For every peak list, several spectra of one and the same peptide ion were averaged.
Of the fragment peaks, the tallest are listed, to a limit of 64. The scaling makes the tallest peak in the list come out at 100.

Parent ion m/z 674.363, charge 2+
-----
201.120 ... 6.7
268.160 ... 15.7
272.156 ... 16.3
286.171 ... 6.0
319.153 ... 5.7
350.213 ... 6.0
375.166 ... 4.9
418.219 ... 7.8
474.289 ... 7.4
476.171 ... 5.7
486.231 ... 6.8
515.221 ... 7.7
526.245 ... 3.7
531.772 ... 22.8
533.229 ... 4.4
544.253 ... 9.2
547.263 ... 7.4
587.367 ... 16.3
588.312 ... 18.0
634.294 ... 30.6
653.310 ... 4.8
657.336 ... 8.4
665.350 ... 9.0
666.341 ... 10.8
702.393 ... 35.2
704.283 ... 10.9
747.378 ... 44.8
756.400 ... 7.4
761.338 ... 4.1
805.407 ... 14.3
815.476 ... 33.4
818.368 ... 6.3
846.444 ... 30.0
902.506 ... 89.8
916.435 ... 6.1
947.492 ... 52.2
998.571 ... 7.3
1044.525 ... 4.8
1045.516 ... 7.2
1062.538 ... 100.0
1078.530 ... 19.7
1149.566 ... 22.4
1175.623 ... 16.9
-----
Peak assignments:
mz,ion
201.120,int(SL)
268.160,b3-H2O
286.171,b3
375.166,int(TIC[Carbamidomethyl])
474.289,y4
476.171,int(C[Carbamidomethyl]SLD)
515.221,b5-H2O
531.772,y9++
533.229,b5
587.367,y5
588.312,y10++
665.350,precursor-H2O++
702.393,y6
761.338,b7
815.476,y7
902.506,y8
1044.525,y9-H2O
1045.516,y9-NH3
1062.538,y9
1175.623,y10
Peptide: ATIC[Carbamidomethyl]SLDLDLVK [0.99]
Elemental formula: C58H102N14O20S
Calculated mass: 1346.7116 Da

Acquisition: Source organism: Zea mays. These are CID spectra.